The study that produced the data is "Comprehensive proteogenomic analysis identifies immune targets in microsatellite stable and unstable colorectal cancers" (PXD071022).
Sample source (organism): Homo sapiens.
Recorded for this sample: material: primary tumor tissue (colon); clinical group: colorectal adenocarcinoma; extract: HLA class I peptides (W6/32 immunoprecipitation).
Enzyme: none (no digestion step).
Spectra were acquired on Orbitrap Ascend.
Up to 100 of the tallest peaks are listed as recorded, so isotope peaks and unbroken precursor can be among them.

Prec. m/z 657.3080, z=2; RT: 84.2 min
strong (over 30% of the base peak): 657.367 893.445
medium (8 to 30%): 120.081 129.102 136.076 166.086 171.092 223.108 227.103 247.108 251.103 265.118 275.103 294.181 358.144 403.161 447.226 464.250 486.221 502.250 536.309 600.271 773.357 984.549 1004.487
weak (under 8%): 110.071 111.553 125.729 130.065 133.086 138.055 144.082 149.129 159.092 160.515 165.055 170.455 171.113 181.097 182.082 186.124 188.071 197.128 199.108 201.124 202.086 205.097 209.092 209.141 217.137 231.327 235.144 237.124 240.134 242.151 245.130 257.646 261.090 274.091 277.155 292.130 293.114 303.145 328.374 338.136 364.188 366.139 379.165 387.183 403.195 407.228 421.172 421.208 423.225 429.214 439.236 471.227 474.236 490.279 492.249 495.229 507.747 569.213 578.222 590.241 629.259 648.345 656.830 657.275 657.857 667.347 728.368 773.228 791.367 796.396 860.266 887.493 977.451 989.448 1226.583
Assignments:
166.09,y1 +F
294.18,y2 +K
423.23,y3 +E
536.31,y4 +L
667.35,y5 +M
796.40,y6 +E
893.45,y7 +P
447.23,y7++
293.11,b2 +EY
421.17,b3 +Q
277.16,y2-NH3
1004.49,y8-NH3
502.25,y8-H2O++
275.10,b2-H2O
403.16,b3-H2O
629.26,b5-H2O
265.12,a2
199.11,int PE-CO
209.09,int PE-H2O
217.14,int ML-CO
227.10,int PE
245.13,int ML
261.09,int EM
292.13,int YQ
358.14,int PEM
471.23,int PEML
600.27,int PEMLE
728.37,int PEMLEK
120.08,F immonium
136.08,Y immonium
Putative IDs:
  EYQPEMLEKF [confident, 99%]
Mods: none; Molecular formula: C60H88N12O19S; Precursor error: +0.4 ppm; Explained intensity: 47%; Bonds covered: 8 of 9; Protein match: Collagen alpha-3(VI) chain (COL6A3, P12111); Position in protein: 1905-1914; Taxon: Homo sapiens